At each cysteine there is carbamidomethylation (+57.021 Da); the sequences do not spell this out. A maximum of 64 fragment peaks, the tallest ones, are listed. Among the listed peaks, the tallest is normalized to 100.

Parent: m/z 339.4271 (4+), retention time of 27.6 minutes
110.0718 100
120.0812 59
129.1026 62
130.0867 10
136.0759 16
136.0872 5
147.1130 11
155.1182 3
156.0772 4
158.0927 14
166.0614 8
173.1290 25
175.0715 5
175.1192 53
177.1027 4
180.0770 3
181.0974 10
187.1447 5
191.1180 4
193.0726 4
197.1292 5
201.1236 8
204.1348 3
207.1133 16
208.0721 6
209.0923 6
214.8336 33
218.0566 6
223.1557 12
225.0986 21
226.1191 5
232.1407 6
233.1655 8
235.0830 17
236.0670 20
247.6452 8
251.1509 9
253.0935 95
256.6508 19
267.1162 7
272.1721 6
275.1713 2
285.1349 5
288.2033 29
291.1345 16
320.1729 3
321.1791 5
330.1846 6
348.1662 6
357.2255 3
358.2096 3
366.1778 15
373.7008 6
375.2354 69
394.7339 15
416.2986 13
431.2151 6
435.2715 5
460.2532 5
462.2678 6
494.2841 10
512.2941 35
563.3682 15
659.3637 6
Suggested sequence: DHIKDSFHSLR [high]
Modified residues: none | Calculated mass: 1353.6789 Da | Share of listed intensity explained: 64% | Cleavages seen: 9 of 10 | Observed mass: 1353.679 Da | Residues the ladder does not order: D1-H2
Annotation: immonium H (110.0718), immonium F (120.0812), y1-NH3+ (158.0927), internal-SL-CO (173.1290), y1+ (175.1192), internal-SL (201.1236), internal-HI-CO (223.1557), a2+ (225.0986), b2-H2O+ (235.0830), y4-H2O++ (247.6452), internal-HI (251.1509), b2+ (253.0935), y4++ (256.6508), internal-FH (285.1349), y2+ (288.2033), y5-H2O++ (321.1791), y5++ (330.1846), b3-H2O+ (348.1662), y3-H2O+ (357.2255), y3-NH3+ (358.2096), b3+ (366.1778), y6++ (373.7008), y3+ (375.2354), y7++ (431.2151), y4-H2O+ (494.2841), y4+ (512.2941), y5+ (659.3637)

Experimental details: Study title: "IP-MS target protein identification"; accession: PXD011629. Recorded for this sample: material: SDS-PAGE gel band of immunoprecipitate; treatment: immunoprecipitation with monoclonal antibody; extract: antibody pull-down, in-gel digest. The proteins were cleaved with trypsin. Fragmentation used: HCD.